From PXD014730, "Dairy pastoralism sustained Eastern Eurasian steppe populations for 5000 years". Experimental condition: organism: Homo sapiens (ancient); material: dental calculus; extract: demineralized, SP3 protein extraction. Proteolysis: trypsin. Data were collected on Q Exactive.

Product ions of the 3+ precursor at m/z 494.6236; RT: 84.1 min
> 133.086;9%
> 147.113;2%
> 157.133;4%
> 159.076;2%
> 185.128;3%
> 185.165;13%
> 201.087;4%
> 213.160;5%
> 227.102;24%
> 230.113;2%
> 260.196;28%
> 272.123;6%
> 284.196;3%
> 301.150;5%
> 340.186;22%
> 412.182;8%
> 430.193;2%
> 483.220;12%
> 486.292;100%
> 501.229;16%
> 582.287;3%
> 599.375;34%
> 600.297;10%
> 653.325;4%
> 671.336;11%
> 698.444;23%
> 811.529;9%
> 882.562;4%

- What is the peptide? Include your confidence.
  TGAAQ[Deamidated]AVALVIPELK, confident, 99%

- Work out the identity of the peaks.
  y1 at 147.113, int AL-CO at 157.133, b2 at 159.076, int AL at 185.128, int LV-CO at 185.165, int AQ[Deamidated] at 201.087, int LV at 213.160, int PE at 227.102, b3 at 230.113, y2 at 260.196, int AAQ[Deamidated] at 272.123, int VAL at 284.196, b4 at 301.150, int IPE at 340.186, b5-H2O at 412.182, b5 at 430.193, b6-H2O at 483.220, y4 at 486.292, b6 at 501.229, b7-H2O at 582.287, y5 at 599.375, b7 at 600.297, b8-H2O at 653.325, b8 at 671.336, y6 at 698.444, y7 at 811.529, y8 at 882.562

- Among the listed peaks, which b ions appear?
  b2, b3, b4, b5, b6, b7 and b8.

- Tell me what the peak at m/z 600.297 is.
  m/z 600.297, ion b7, the first 7 residues (TGAAQAV), charge 1+.

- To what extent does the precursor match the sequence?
  The computed m/z is 494.6240; the error is therefore -0.8 ppm.